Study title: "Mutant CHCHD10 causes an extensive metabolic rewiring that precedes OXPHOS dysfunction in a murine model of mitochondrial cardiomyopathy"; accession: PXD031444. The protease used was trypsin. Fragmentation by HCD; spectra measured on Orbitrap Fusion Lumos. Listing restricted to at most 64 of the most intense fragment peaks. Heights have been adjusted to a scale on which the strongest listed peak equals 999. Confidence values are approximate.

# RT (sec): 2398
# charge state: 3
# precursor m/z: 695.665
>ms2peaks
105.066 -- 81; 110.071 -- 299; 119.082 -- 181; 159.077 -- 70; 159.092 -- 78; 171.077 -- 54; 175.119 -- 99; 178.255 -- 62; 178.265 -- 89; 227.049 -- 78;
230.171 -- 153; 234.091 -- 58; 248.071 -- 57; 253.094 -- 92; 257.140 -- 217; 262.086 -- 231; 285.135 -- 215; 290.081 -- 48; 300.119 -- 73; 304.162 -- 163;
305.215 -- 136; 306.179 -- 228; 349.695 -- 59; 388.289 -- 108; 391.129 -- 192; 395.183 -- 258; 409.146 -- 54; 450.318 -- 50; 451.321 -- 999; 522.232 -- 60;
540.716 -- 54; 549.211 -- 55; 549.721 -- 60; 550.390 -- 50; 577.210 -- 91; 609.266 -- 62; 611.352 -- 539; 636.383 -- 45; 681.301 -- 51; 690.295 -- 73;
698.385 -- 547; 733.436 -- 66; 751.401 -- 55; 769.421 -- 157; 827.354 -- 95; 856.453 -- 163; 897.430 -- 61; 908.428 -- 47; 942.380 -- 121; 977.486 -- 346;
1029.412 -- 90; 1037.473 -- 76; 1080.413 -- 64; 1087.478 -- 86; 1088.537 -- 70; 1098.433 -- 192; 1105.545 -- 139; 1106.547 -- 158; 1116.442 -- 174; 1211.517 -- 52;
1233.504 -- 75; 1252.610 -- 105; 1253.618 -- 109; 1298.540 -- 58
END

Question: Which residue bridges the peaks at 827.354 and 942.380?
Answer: Gap: 115.026 | Match: aspartate (D) | Residue mass: 115.027

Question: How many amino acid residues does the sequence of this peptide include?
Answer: Residue count: 15.

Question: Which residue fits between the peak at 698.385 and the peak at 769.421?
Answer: The spacing comes out at 71.036. That corresponds to alanine (A), residue mass 71.037.

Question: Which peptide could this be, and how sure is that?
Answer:
* TC(cam)EWIHDSSLSASC(cam)K(tmtpro) - 99%

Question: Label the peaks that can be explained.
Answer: {"451.321": "y1+", "611.352": "y2+", "306.179": "y2++", "698.385": "y3+", "349.695": "y3++", "769.421": "y4+", "856.453": "y5+", "262.086": "b2+", "391.129": "b3+", "577.210": "b4+", "690.295": "b5+", "827.354": "b6+", "942.380": "b7+", "1029.412": "b8+", "1116.442": "b9+", "1098.433": "b9-H2O+", "549.721": "b9-H2O++", "1211.517": "b10-H2O+", "1298.540": "b11-H2O+", "234.091": "a2+", "549.211": "a4+", "159.077": "internal SA", "248.071": "internal SC(cam)", "253.094": "internal HD", "290.081": "internal C(cam)E", "110.071": "Imm-H", "159.092": "Imm-W", "305.215": "whole tag"}

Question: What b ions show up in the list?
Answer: b2, b3, b4, b5, b6, b7, b8 and b9.